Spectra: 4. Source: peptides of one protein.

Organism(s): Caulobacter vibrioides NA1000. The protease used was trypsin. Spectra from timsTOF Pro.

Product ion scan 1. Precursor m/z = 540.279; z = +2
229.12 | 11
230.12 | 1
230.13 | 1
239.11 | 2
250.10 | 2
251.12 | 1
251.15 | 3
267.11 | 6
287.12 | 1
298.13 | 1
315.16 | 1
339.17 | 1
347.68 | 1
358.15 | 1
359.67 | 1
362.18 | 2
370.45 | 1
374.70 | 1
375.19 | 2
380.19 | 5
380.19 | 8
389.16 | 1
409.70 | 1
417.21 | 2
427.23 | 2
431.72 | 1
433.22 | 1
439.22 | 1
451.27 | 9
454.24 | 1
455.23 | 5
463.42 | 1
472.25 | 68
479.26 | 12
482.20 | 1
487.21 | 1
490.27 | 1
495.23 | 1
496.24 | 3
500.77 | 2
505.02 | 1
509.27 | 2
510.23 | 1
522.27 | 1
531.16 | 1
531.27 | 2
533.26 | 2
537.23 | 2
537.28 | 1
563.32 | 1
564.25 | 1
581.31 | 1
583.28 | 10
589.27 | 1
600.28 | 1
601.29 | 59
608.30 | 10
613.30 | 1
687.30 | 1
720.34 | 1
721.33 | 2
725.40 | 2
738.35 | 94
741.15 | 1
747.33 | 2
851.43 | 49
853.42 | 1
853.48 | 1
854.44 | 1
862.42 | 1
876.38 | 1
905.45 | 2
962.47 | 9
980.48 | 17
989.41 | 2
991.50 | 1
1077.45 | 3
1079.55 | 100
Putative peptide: VEIHEPAER - high, 99%
Matched peaks:
- 229.12: b2
- 239.11: internal HE-28
- 267.11: internal HE
- 362.18: internal EIH-18
- 375.19: y3
- 380.19: internal EIH
- 417.21: y7-18^2+
- 451.27: a4
- 454.24: y4-18
- 455.23: y4-17
- 472.25: y4
- 479.26: b4
- 531.27: precursor-18^2+
- 583.28: y5-18
- 601.29: y5
- 608.30: b5
- 720.34: y6-18
- 721.33: y6-17
- 738.35: y6
- 851.43: y7
- 905.45: b8
- 962.47: y8-18
- 980.48: y8
- 1079.55: precursor

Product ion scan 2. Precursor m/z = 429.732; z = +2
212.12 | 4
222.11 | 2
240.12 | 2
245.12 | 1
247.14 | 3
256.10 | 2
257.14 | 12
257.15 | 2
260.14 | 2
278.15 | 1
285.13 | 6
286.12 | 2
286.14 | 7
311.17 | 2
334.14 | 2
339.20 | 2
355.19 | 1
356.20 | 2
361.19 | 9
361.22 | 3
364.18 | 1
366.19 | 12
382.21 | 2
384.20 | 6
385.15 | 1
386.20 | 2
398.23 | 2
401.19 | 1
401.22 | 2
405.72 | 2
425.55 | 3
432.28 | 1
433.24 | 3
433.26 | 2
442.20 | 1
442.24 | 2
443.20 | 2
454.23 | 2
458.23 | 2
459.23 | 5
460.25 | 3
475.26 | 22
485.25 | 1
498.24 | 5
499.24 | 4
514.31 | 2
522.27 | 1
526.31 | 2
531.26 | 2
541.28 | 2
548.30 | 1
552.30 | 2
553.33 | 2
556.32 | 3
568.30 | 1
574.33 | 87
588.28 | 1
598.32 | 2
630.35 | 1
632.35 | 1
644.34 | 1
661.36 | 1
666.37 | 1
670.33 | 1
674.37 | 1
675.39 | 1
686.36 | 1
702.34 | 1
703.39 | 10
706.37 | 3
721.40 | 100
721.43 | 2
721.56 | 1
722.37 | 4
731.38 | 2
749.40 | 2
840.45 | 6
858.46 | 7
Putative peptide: HFVNVSR - high, 98%
Matched peaks:
- 245.12: y2-17
- 247.14: internal FV
- 257.14: a2
- 285.13: b2
- 361.19: internal FVN
- 361.22: y3
- 366.19: b3-18
- 384.20: b3
- 458.23: y4-17
- 460.25: internal FVNV
- 475.26: y4
- 498.24: b4
- 556.32: y5-18
- 574.33: y5
- 703.39: y6-18
- 721.40: y6
- 858.46: precursor

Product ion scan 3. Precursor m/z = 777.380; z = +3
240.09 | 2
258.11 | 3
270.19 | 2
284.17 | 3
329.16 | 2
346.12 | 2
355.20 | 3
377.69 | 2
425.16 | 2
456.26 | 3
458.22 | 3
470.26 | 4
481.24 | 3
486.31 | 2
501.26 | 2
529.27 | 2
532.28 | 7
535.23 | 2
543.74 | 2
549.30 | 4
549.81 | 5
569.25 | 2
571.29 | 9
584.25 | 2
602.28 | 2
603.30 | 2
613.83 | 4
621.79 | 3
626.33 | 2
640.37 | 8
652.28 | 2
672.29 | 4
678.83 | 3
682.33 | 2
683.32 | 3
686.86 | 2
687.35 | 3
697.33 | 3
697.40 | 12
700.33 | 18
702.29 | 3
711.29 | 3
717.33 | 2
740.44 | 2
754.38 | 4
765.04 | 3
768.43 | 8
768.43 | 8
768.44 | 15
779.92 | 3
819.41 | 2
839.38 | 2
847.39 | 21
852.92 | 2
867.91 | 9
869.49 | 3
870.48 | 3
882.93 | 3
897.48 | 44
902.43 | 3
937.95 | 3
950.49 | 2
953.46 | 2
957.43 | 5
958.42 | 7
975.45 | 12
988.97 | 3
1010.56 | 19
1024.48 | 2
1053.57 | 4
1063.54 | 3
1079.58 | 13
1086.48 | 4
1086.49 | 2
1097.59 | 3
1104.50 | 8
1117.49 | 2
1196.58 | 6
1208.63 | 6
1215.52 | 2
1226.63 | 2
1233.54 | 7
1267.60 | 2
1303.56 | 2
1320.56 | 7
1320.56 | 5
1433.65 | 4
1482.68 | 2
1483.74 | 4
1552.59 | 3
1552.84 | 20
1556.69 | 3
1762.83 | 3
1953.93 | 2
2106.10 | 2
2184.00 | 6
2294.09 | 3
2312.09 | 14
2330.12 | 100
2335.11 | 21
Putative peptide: LREAGLGAELSEEQFEDTAHK - high, 99%
Matched peaks:
- 258.11: internal EQ
- 270.19: b2
- 284.17: y2
- 456.26: y4
- 470.26: b4
- 543.74: y9-18^2+
- 549.30: b11^2+
- 549.81: b11^2+ M+1
- 571.29: y5
- 613.83: b12^2+
- 640.37: b6
- 652.28: y11-17^2+
- 682.33: y6-18
- 697.40: b7
- 700.33: y6
- 717.33: y12^2+
- 740.44: a8
- 768.44: b8
- 847.39: y7
- 869.49: a9
- 897.48: b9
- 902.43: y16^2+
- 937.95: b17^2+
- 957.43: y8-18
- 958.42: y8-17
- 975.45: y8
- 1010.56: b10
- 1079.58: b11-18
- 1086.48: y9-18
- 1097.59: b11
- 1104.50: y9
- 1208.63: b12-18
- 1215.52: y10-18
- 1226.63: b12
- 1233.54: y10
- 1303.56: y11-17
- 1320.56: y11
- 1433.65: y12
- 1483.74: b14
- 2184.00: b20
- 2330.12: precursor

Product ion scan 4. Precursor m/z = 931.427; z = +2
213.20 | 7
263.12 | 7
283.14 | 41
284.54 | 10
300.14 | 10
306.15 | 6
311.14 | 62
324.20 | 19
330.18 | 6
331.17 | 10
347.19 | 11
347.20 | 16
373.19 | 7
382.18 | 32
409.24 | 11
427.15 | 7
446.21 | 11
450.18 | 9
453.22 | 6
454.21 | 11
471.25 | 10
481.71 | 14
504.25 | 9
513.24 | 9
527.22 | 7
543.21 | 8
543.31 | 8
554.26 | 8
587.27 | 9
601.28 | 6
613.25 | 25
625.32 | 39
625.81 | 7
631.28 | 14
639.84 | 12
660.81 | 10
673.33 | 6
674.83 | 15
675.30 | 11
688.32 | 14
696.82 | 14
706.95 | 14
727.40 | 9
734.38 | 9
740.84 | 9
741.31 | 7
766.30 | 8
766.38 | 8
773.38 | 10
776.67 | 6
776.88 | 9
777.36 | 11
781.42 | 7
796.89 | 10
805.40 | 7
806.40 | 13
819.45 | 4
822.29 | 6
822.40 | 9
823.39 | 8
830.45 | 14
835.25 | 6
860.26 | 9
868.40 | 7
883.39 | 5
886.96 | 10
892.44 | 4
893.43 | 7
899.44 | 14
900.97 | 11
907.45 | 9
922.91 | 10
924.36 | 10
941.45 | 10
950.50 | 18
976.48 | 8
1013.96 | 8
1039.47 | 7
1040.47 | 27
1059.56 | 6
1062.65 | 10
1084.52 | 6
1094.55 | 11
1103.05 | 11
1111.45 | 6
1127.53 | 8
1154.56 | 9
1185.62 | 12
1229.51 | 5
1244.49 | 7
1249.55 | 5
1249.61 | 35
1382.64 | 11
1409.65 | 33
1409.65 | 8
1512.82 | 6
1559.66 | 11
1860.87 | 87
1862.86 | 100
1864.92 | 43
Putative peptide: FYAAC(+57.02)PIM(+15.99)SADTETLR - high, 99%
Matched peaks:
- 283.14: a2
- 306.15: internal YAA
- 311.14: b2
- 382.18: b3
- 453.22: b4
- 613.25: b5
- 625.32: y11^2+
- 631.28: internal PIM(+15.99)SAD
- 696.82: y12-17^2+
- 734.38: y6
- 740.84: y13^2+
- 805.40: y7
- 823.39: b7
- 892.44: y8
- 922.91: precursor-17^2+
- 1039.47: y9
- 1185.62: y11-64
- 1249.61: y11
- 1409.65: y12

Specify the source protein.
Arginine--tRNA ligase (argS, B8H4W0).

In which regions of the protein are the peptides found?
HFVNVSR (257-263), LREAGLGAELSEEQFEDTAHK (428-448), VEIHEPAER (509-517), FYAACPIMSADTETLR (556-571).

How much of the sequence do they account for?
Of the 600 residues in the protein, the peptides cover 53, or 9%.